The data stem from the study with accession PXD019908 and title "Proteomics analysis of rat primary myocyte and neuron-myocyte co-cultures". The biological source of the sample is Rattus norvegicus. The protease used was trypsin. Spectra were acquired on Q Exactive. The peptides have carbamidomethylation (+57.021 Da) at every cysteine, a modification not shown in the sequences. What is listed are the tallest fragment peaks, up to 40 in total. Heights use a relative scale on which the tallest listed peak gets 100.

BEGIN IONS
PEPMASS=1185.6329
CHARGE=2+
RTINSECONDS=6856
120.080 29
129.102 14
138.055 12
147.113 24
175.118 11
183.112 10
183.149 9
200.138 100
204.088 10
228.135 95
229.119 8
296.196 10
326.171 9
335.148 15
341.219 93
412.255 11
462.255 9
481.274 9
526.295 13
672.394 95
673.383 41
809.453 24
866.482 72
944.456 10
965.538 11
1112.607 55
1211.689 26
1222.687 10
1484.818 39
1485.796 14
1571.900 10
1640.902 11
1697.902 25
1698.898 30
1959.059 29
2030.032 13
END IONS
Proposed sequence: NLLAGGFGGVCLVFVGHPLDTVK
Certainty: high
Modified residues: only the fixed ones | Chemical formula: C109H172N28O29S | Calculated monoisotopic mass: 2369.2566 Da | Error: -2.2 ppm | Share of listed intensity explained: 80% | Bond coverage: 15 of 22 | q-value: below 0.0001 | Source protein: Mitochondrial carnitine/acylcarnitine carrier protein (Slc25a20, P97521) | Species: Rattus norvegicus
Ions assigned: imm(F) = 120.080, y1-H2O = 129.102, y1 = 147.113, a2 = 200.138, b2 = 228.135, LD internal = 229.119, PLD internal = 326.171, b3 = 341.219, b4 = 412.255, y4 = 462.255, b6 = 526.295, y6 = 672.394, y7 = 809.453, y8 = 866.482, y9 = 965.538, y10 = 1112.607, y11 = 1211.689, y13 = 1484.818, y15 = 1640.902, y16 = 1697.902, b17 = 1698.898, y20 = 2030.032